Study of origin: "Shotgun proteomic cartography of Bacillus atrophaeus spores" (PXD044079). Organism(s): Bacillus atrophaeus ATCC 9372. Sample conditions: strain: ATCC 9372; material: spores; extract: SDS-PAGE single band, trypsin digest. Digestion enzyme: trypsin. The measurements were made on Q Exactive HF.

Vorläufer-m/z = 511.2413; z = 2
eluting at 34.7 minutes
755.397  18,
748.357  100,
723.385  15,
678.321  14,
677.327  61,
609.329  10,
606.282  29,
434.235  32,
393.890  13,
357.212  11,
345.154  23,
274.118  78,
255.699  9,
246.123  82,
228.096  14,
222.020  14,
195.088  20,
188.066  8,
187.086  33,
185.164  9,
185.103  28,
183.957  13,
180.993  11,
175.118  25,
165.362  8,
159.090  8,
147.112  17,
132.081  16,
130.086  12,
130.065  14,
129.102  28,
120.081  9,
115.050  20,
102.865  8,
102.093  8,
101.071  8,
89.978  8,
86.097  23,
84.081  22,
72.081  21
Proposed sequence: SWAAGDATSR
Est. probability: 0.90
Modified residues: none
Calculated monoisotopic mass: 1020.4625 Da
Bonds covered: 5 of 9
Peaks accounted for: 159.090 imm. W; 175.118 y1; 246.123 a2; 274.118 b2; 345.154 b3; 434.235 y4; 606.282 y6; 748.357 y8